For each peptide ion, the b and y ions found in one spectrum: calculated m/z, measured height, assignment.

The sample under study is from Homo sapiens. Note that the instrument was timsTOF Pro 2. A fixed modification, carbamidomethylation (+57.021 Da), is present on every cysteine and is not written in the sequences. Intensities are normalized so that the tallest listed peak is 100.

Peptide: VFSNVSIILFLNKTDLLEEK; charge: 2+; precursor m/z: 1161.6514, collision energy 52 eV
247.14(39) b_2
276.16(61) y_2
448.22(19) b_4
547.29(100) b_5
631.37(21) y_5
634.32(61) b_6
746.39(42) y_6
747.40(76) b_7
860.49(56) b_8
973.57(52) b_9
1120.64(35) b_10
1202.66(52) y_10

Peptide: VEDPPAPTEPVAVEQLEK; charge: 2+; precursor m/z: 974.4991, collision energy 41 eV
344.15(22) b_3
441.20(23) b_4
538.25(26) b_5
609.29(100) b_6
646.34(22) y_5
745.41(22) y_6
816.45(45) y_7
936.43(33) b_9
1012.57(23) y_9
1132.55(22) b_11
1242.66(30) y_11
1339.71(34) y_12
1507.80(23) y_14

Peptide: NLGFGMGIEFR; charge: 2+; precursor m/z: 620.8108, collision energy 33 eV
228.13(32) b_2
285.16(20) b_3
621.34(100) y_5
809.40(10) y_7
956.47(50) y_8
1013.49(9) y_9

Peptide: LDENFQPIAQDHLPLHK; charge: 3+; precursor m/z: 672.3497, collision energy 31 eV
229.12(22) b_2
358.16(5) b_3
472.20(24) b_4
494.31(33) y_4
529.79(25) y_9++
586.33(14) y_10++
607.39(12) y_5
619.27(11) b_5
634.86(100) y_11++
698.89(22) y_12++
704.83(19) b_12++
744.45(27) y_6
747.33(12) b_6
772.42(43) y_13++
829.44(15) y_14++
859.48(19) y_7
893.97(29) y_15++
951.48(10) y_16++
957.47(19) b_8
987.54(5) y_8
1058.57(22) y_9
1171.66(5) y_10
1268.71(5) y_11
1271.59(6) b_11

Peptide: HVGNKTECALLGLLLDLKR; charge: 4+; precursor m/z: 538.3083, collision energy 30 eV
237.13(61) b_2
303.21(56) y_2
383.70(40) b_7++
416.30(41) y_3
463.71(100) b_8++
464.30(49) y_8++
499.23(29) b_9++
531.32(40) y_4
536.29(54) b_5
555.77(91) b_10++
612.31(29) b_11++
637.34(73) b_6
640.82(12) b_12++
644.41(64) y_5
757.49(26) y_6
870.58(15) y_7
927.60(59) y_8
1040.68(54) y_9
1110.54(54) b_10
1280.64(14) b_12

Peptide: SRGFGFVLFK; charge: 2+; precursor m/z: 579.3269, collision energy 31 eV
294.18(100) y_2
407.27(12) y_3
506.33(10) y_4
652.32(61) b_6
751.39(57) b_7
857.49(20) y_7
864.47(42) b_8
1011.54(11) b_9